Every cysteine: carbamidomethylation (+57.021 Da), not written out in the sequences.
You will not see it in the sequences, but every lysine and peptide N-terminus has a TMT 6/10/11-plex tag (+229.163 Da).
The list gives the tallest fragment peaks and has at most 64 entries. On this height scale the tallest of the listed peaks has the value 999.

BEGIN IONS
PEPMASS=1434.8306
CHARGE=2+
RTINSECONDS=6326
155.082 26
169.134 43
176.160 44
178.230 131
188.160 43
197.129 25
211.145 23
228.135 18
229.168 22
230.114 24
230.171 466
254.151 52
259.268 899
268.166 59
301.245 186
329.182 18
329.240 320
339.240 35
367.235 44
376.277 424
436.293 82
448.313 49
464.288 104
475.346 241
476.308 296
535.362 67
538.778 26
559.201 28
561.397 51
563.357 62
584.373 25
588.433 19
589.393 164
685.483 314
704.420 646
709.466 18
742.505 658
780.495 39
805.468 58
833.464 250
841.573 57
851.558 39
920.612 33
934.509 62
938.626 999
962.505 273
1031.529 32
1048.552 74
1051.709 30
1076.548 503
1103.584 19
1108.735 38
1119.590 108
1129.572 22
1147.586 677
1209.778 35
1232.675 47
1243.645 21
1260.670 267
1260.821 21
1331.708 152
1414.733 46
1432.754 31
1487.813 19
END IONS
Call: VFLDEENAIATVQTGIPVGPLVK
Confidence: 99%
Competing matches: none close
Formula: C126[13C]8H220N28[15N]2O38 | Calculated monoisotopic mass: 2867.6414 Da | Error: +1.8 ppm | Bonds covered: 21 of 22 | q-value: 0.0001 | Protein: Uncharacterized FAD-linked oxidoreductase YvdP (yvdP, O06997)
Peak assignments: y1 at 376.277, y2 at 475.346, y3 at 588.433, y4 at 685.483, y5 at 742.505, y6 at 841.573, y7 at 938.626, y8 at 1051.709, y9 at 1108.735, y10 at 1209.778, b1 at 329.240, b2 at 476.308, b3 at 589.393, b4 at 704.420, b5 at 833.464, b6 at 962.505, b7 at 1076.548, b8 at 1147.586, b9 at 1260.670, b10 at 1331.708, b11 at 1432.754, b8-H2O at 1129.572, b9-NH3 at 1243.645, b11-H2O at 1414.733, a1 at 301.245, a2 at 448.313, a3 at 561.397, a5 at 805.468, a6 at 934.509, a7 at 1048.552, a8 at 1119.590, a9 at 1232.675, int. GP at 155.082, int. PV-CO at 169.134, int. PV at 197.129, int. IP at 211.145, int. VQ at 228.135, int. QT at 230.114, int. PVG at 254.151, int. GIP at 268.166, int. TVQ at 329.182, int. GIPV at 367.235, int. PVGPL at 464.288, int. PVGPLV at 563.357, whole tag at 230.171

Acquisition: The material is from Bacillus subtilis PY79. The study asks how metabolic differentiation during sporulation, which depends on the mdfA (yjbA) gene, affects the proteome of mature Bacillus subtilis spores. Wild-type and mdfA deletion spores were labelled with two TMT10plex tags (129C and 130N), combined, and split into eight high-pH reversed-phase fractions. Experimental condition: strain: PY79; material: mature spores; extract: high pH reversed-phase peptide fraction; fraction: 5. Enzyme used for proteolysis: trypsin. MS instrument: Orbitrap Fusion.